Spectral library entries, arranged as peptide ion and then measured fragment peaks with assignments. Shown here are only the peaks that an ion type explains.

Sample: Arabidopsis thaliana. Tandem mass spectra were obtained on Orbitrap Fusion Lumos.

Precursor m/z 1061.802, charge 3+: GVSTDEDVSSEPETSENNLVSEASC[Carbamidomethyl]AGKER
129.103|14% a2
157.097|6% b2
175.119|6% y1
217.082|3% int(TD)
244.129|4% b3
327.166|6% b4-H2O
461.151|4% int(TDED)
489.278|5% y4
547.751|9% y10^2
571.237|5% b6-H2O
589.246|3% b6
597.284|6% y11^2
658.266|5% int(PETSEN)
686.264|6% b7-H2O
704.275|7% b7
720.347|3% y6
775.344|3% a8
785.330|6% b8-H2O
803.349|8% b8
807.381|9% y7
875.906|4% y16^2
878.416|6% y8
926.424|6% y17^2
1007.462|7% y9
1030.467|7% y19-H2O^2
1030.968|10% y19-NH3^2
1039.477|100% y19^2
1094.492|25% y10
1104.001|14% y20^2
1106.449|5% b11
1147.513|26% y21^2
1182.026|7% y22-H2O^2
1191.030|65% y22^2
1193.552|11% y11
1232.052|3% y23-NH3^2
1240.568|13% y23^2
1298.078|17% y24^2
1354.094|5% y25-NH3^2
1362.599|13% y25^2
1420.106|8% y26^2
1420.613|16% y26^2 iso1
1470.636|4% y27^2
1514.156|6% y28^2
Probability correct: 99%

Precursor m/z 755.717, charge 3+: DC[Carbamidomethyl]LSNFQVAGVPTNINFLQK
120.081|10% Imm-F
129.066|2% int(AG)
129.103|10% y1-H2O
147.113|4% y1
171.113|8% int(VA)
199.108|6% int(PT)
200.140|4% int(QV-CO)
201.124|2% int(LS)
228.135|8% int(QV)
248.070|3% a2
258.145|4% y2-NH3
262.118|2% int(NF)
275.172|4% y2
276.065|17% b2
276.135|4% int(FQ)
313.151|6% int(PTN)
329.182|5% int(TNI)
375.203|3% int(FQV)
388.255|4% y3
389.150|7% b3
426.235|6% int(PTNI)
458.170|2% b4-H2O
476.181|2% b4
489.246|2% int(NFQV)
529.293|3% y9-NH3^2
535.325|5% y4
537.802|41% y9^2
540.281|4% int(PTNIN)
572.213|4% b5-H2O
590.225|5% b5
649.368|13% y5
687.351|8% int(PTNINF)
720.271|4% b6-NH3
737.293|14% b6
762.454|5% y6
848.326|7% b7-NH3
865.353|14% b7
876.496|16% y7
947.396|5% b8-NH3
964.419|6% b8
977.544|13% y8
1018.440|2% b9-NH3
1056.587|6% y9-H2O
1057.575|7% y9-NH3
1074.596|100% y9
1075.460|9% b10-NH3
1092.479|12% b10
1230.685|9% y11
1301.729|6% y12
Probability correct: 99%

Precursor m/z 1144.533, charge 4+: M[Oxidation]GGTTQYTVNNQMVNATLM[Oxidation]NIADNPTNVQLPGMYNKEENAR
136.076|9% Imm-Y
175.119|7% y1
205.064|7% b2
243.109|6% int(NQ)
262.086|9% b3
345.122|6% b4-H2O
357.152|11% int(NNQ)
360.199|6% y3
363.133|9% b4
375.170|14% int(LM[Oxidation]N)
446.171|9% b5-H2O
574.228|10% b6-H2O
592.238|19% b6
618.284|7% y5
654.804|39% y11^2
691.308|7% b7-CH4SO
711.345|10% y12^2
737.292|10% b7-H2O
755.303|24% b7
775.377|11% y13^2
838.340|11% b8-H2O
856.353|15% b8
937.406|25% b9-H2O
955.420|29% b9
972.469|10% y17-NH3^2
980.981|43% y17^2
1023.480|7% y8
1029.496|10% y18-NH3^2
1038.002|38% y18^2
1038.502|77% y18^2 iso1
1051.453|6% b10-H2O
1069.458|14% b10
1095.516|29% y19^2
1122.524|12% y20-NH3^2
1131.036|100% y20^2
1136.525|17% y9-H2O
1183.496|9% b11
1184.517|7% b11 iso1
1187.576|24% y21^2
1211.556|7% y10
1236.090|6% y22-NH3^2
1244.598|33% y22^2
1286.110|8% y23-CH4SO^2
1308.601|82% y11
1311.570|18% b12
1318.116|37% y23^2
1342.651|7% y24-CH4SO^2
1374.660|20% y24^2
1416.656|7% y25-NH3^2
1421.685|17% y12
1425.183|25% y25^2
1442.597|10% b13
1460.705|7% y26^2
1485.709|7% y27-CH4SO^2
1486.233|10% y27-CH4SO^2 iso1
1509.211|11% y27-NH3^2
1517.726|26% y27^2
1541.670|14% b14
1549.744|15% y13
1567.252|8% y28^2
Probability correct: 99%

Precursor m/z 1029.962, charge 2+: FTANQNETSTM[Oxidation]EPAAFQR
120.081|6% Imm-F
175.119|15% y1
186.087|3% int(AN)
221.129|8% a2
226.081|3% int(NE-H2O)
231.113|11% b2-H2O
243.109|8% int(NQ)
244.093|3% int(NE)
249.124|11% b2
286.150|2% y2-NH3
287.135|4% int(TAN)
302.150|11% b3-H2O
303.178|18% y2
314.146|5% int(ANQ)
357.152|3% int(NQN)
372.151|2% int(QNE)
415.193|3% int(TANQ)
434.203|11% b4
450.246|35% y3
486.195|4% int(NQNE)
521.283|21% y4
544.252|3% b5-H2O
545.236|6% b5-NH3
562.262|13% b5
592.321|6% y5
659.279|8% b6-NH3
672.347|3% y6-NH3
676.305|5% b6
689.373|100% y6
787.335|3% b7-H2O
788.320|8% b7-NH3
804.357|4% y14-H2O^2
805.348|8% b7
818.416|32% y7
888.384|5% b8-H2O
889.374|7% b8-NH3
897.397|3% y16-NH3^2
901.454|9% y8-CH4SO
906.401|4% b8
965.452|23% y8
975.418|2% b9-H2O
976.400|2% b9-NH3
997.964|3% p-CH4SO^2
1002.502|10% y9-CH4SO
1020.952|3% p-H2O^2
1021.453|8% p-NH3^2
1066.499|30% y9
1089.532|16% y10-CH4SO
1135.522|3% y10-H2O
1153.535|50% y10
1190.580|20% y11-CH4SO
1224.495|2% b11-NH3
1236.575|4% y11-H2O
1254.579|51% y11
1319.627|9% y12-CH4SO
1353.520|3% b12-NH3
1365.607|5% y12-H2O
1370.562|3% b12
1383.623|23% y12
1433.667|14% y13-CH4SO
1479.652|3% y13-H2O
1480.642|5% y13-NH3
1497.665|30% y13
1561.722|2% y14-CH4SO
1608.696|4% y14-NH3
1625.722|6% y14
1739.763|3% y15
Probability correct: 99%